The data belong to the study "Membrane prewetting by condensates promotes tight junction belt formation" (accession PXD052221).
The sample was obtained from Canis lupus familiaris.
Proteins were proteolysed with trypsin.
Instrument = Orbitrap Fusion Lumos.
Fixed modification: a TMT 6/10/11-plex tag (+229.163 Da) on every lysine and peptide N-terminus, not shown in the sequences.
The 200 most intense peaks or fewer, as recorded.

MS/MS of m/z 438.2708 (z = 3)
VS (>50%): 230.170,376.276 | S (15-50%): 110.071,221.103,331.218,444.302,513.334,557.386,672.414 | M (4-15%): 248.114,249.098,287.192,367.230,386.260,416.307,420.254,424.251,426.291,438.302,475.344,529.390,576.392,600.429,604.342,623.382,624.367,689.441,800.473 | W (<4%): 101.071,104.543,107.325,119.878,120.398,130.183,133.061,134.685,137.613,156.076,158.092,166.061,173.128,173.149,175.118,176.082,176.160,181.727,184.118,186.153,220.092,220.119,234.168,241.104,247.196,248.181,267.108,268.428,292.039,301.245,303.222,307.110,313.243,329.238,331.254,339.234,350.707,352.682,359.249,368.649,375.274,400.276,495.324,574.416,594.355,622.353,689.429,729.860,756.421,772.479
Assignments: 376.276 (y1+ +K), 513.334 (y2+ +H), 756.421 (y4+ +DQ), 331.218 (b1+ +T), 444.302 (b2+ +L), 557.386 (b3+ +I), 672.414 (b4+ +D), 800.473 (b5+ +Q), 359.249 (y1-NH3+), 495.324 (y2-H2O+), 623.382 (y3-H2O+), 624.367 (y3-NH3+), 426.291 (b2-H2O+), 303.222 (a1+), 416.307 (a2+), 529.390 (a3+), 772.479 (a5+), 101.071 (imm Q), 110.071 (imm H), 230.170 (tag ion)
First choice: TLIDQHK (prob. 98%)
Calculated monoisotopic mass: 1311.7916 Da; Bond coverage: 6 of 6; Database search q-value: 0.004; Order not shown by the fragments: none